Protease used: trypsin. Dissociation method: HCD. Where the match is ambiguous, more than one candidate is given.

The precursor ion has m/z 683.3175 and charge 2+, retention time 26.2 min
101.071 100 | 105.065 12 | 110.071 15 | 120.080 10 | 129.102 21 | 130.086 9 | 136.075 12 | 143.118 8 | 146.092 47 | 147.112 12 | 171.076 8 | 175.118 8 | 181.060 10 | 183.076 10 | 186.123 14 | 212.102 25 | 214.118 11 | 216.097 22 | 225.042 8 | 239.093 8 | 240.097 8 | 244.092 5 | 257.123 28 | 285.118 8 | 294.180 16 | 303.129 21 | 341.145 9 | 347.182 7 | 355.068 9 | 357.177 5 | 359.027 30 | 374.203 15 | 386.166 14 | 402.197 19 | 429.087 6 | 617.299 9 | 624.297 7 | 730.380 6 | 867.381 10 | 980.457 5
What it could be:
* [Carbamidomethyl]-AQEIDQTNDFK, probability 70%
Measured neutral mass: 1364.620 Da
Marked peaks: 101.071 is a1 | 257.123 is b2 | 129.102 is y1-H2O | 294.180 is y2 | 386.166 is b3 | 147.112 is y1 | 867.381 is y7 | 120.080 is Imm-F | 130.086 is y1-NH3 | 240.097 is b2-NH3 | 624.297 is y5 | 980.457 is y8 | 357.177 is internal IDQ